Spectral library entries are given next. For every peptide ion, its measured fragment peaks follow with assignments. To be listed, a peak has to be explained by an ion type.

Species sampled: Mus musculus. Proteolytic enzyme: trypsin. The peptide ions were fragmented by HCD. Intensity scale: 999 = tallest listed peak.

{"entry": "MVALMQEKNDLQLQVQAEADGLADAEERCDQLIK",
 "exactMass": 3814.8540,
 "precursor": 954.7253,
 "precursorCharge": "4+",
 "peak_list": [[101.071, 573, "imm. Q"], [102.055, 302, "imm. E"], [104.053, 427, "imm. M"], [129.102, 529, "y1-H2O+"], [130.086, 252, "y1-NH3+"], [147.112, 609, "y1+"], [187.144, 336, "y3++"], [200.139, 214, "internal-QV-CO"], [201.086, 244, "internal-AE"], [201.123, 485, "internal-DL-CO"], [203.121, 813, "a2+"], [228.134, 356, "internal-QV"], [229.118, 274, "internal-DL"], [231.116, 791, "b2+"], [242.149, 803, "internal-LQ"], [244.092, 354, "internal-DQ"], [260.196, 238, "y2+"], [286.138, 246, "internal-DGL"], [302.152, 999, "b3+"], [357.175, 242, "internal-DLQ"], [415.237, 341, "b4+"], [501.339, 263, "y4+"], [580.775, 278, "b10++"], [602.801, 210, "y10++"], [701.342, 366, "b12++"], [757.888, 252, "b13++"], [780.888, 561, "y14++"], [838.398, 228, "y15++"], [873.917, 511, "y16++"], [938.440, 380, "y17++"], [973.958, 807, "y18++"], [1029.478, 802, "y19-NH3++"], [1037.981, 553, "y19++"], [1087.519, 729, "y20++"], [1160.542, 238, "b10+"], [1208.092, 213, "y22++"], [1273.625, 283, "b11+"]]}
Certainty: 99%

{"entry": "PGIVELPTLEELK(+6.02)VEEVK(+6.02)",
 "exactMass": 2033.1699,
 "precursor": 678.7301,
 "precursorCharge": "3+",
 "peak_list": [[102.055, 102, "imm. E"], [127.087, 136, "a2+"], [135.122, 633, "y1-H2O+"], [136.106, 162, "y1-NH3+"], [143.118, 110, "internal-GI-CO"], [153.133, 284, "y1+"], [155.081, 999, "b2+"], [171.112, 176, "internal-GI"], [181.097, 83, "internal-PT-H2O"], [199.107, 112, "internal-PT"], [201.123, 166, "internal-VE-CO"], [215.139, 138, "internal-TL"], [229.118, 381, "internal-VE"], [240.170, 149, "a3+"], [243.134, 77, "internal-EL"], [252.201, 285, "y2+"], [268.165, 531, "b3+"], [339.239, 164, "a4+"], [342.202, 169, "internal-IVE"], [363.232, 87, "y3-H2O+"], [367.233, 170, "b4+"], [399.224, 101, "internal-GIVE"], [441.233, 86, "internal-ELPT"], [496.272, 158, "b5+"], [510.288, 101, "y4+"], [609.358, 275, "b6+"], [713.414, 621, "b13++"], [743.470, 125, "y6+"], [769.957, 159, "y13++"], [856.550, 87, "y7+"], [985.598, 101, "y8+"], [1114.635, 143, "y9+"], [1425.821, 260, "b13+"]]}
Certainty: 99%

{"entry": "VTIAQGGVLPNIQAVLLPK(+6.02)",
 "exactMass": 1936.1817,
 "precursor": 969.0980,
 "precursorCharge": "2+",
 "peak_list": [[101.071, 123, "imm. Q"], [135.122, 164, "y1-H2O+"], [153.133, 120, "y1+"], [173.128, 120, "a2+"], [183.113, 217, "b2-H2O+"], [185.128, 193, "internal-IA"], [187.144, 103, "internal-TI-CO"], [200.102, 267, "internal-AQ"], [201.123, 319, "b2+"], [212.102, 167, "internal-PN"], [214.118, 126, "internal-GGV"], [215.139, 159, "internal-TI"], [232.175, 142, "y2-H2O+"], [250.185, 893, "y2+"], [286.175, 156, "internal-TIA"], [296.196, 999, "b3-H2O+"], [299.171, 123, "internal-QAV"], [313.186, 257, "internal-IAQ"], [314.206, 223, "b3+"], [325.186, 278, "internal-LPN"], [327.202, 103, "internal-GGVL"], [342.177, 116, "internal-QGGV"], [357.249, 97, "a4+"], [363.269, 210, "y3+"], [367.233, 120, "b4-H2O+"], [385.244, 272, "b4+"], [412.253, 89, "internal-IQAV"], [414.235, 100, "internal-TIAQ"], [453.245, 354, "internal-PNIQ"], [476.352, 168, "y4+"], [495.292, 88, "b5-H2O+"], [513.304, 89, "b5+"], [524.281, 284, "internal-PNIQA"], [575.420, 88, "y5+"], [609.333, 190, "b7-H2O+"], [623.349, 412, "internal-PNIQAV"], [627.345, 122, "b7+"], [646.458, 97, "y6+"], [726.414, 97, "b8+"], [1098.695, 939, "y10+"], [1211.780, 395, "y11+"], [1367.867, 108, "y13+"], [1424.890, 258, "y14+"]]}
Certainty: 99%